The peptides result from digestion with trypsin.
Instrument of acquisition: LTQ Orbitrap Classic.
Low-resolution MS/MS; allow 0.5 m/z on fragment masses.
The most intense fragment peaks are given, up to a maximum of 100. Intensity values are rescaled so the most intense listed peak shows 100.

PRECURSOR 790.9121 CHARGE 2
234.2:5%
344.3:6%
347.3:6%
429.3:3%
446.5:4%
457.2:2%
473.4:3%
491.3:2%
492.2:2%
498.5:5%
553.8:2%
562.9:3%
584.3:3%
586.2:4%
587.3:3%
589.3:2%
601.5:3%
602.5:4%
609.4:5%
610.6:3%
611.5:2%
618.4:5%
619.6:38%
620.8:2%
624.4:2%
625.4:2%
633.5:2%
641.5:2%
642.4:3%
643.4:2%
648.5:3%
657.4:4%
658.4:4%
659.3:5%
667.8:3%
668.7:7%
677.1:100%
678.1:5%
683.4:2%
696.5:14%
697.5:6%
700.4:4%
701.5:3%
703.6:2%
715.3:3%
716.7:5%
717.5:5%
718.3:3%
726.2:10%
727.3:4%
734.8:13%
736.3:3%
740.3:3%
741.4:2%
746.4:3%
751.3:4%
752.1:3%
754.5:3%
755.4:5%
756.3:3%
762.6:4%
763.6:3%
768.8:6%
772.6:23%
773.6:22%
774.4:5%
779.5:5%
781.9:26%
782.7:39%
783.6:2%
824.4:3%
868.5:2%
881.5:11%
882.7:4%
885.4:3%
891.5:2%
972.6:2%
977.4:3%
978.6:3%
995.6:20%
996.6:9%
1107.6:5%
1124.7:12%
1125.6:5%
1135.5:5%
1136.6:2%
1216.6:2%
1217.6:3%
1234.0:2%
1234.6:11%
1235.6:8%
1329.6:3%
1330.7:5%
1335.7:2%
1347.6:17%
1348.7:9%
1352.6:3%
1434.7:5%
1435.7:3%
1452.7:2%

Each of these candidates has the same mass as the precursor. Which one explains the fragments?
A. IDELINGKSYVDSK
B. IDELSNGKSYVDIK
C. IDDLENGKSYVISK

Option C. The b and y ion matches total 10 for A, 8 for B and 26 for C.

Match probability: 99%
Peak assignments:
234.2  y2
347.3  y3
446.5  y4
609.4  y5
696.5  y6
881.5  y8
995.6  y9
1124.7  y10
619.6  y11²⁺
677.1  y12²⁺
734.8  y13²⁺
344.3  b3
586.2  b5
700.4  b6
885.4  b8
972.6  b9
1135.5  b10
1234.6  b11
1347.6  b12
1434.7  b13
978.6  y9-NH3
1335.7  y12-NH3
683.4  b6-NH3
740.3  b7-NH3
868.5  b8-NH3
1216.6  b11-H2O
1217.6  b11-NH3
1330.7  b12-NH3
781.9  prec-H2O²⁺
697.5  y6 isotope
882.7  y8 isotope
996.6  y9 isotope
1125.6  y10 isotope
1136.6  b10 isotope
1235.6  b11 isotope
1348.7  b12 isotope
1435.7  b13 isotope